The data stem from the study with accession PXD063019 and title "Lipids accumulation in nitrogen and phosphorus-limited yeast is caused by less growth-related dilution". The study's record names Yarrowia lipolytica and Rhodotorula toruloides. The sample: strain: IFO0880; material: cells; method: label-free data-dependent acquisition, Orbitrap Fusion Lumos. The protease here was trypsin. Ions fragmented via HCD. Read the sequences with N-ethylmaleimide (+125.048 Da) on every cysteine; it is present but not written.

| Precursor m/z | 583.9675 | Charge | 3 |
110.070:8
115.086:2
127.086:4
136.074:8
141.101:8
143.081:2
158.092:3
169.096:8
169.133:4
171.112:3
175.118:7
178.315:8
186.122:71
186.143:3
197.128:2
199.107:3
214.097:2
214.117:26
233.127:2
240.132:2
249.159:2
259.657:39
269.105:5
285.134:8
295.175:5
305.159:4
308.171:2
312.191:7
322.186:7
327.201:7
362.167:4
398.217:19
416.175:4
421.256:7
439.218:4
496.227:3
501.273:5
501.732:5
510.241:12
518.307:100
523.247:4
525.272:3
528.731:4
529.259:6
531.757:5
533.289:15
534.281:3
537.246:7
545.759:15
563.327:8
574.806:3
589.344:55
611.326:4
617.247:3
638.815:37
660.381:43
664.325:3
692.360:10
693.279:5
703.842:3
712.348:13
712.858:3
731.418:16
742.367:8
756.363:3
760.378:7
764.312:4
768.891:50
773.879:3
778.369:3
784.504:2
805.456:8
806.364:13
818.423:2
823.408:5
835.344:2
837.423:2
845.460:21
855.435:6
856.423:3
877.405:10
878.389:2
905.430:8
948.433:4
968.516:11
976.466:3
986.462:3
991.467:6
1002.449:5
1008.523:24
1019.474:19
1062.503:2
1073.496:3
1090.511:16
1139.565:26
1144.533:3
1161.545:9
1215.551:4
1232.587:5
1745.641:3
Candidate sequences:
1) NVIFHMYNAAAPVFR	high, 99%
Mods: none
Share of listed intensity explained: 77%
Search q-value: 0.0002
Assignments:
110.070 imm(H)
115.086 int. AA-CO
136.074 imm(Y)
141.101 int. AP-CO
143.081 int. AA
158.092 y1-NH3
169.096 int. AP
169.133 int. PV-CO
175.118 y1
186.122 a2
197.128 int. PV
214.117 b2
240.132 int. AAP
259.657 y4++
269.105 int. HM
285.134 int. FH
295.175 y5++
305.159 y2-NH3
322.186 y2
327.201 b3
398.217 int. IFH
416.175 int. FHM
421.256 y3
501.732 b8-NH3++
510.241 b8++
518.307 y4
529.259 int. IFHM
537.246 b9-NH3++
545.759 b9++
589.344 y5
611.326 b5
638.815 y11++
660.381 y6
703.842 y12-NH3++
712.348 y12++
731.418 y7
742.367 b6
760.378 y13-NH3++
768.891 y13++
818.423 y14++
845.460 y8
905.430 b7
1002.449 b8-NH3
1008.523 y9
1019.474 b8
1090.511 b9
1139.565 y10
1161.545 b10
1215.551 b11-NH3
1232.587 b11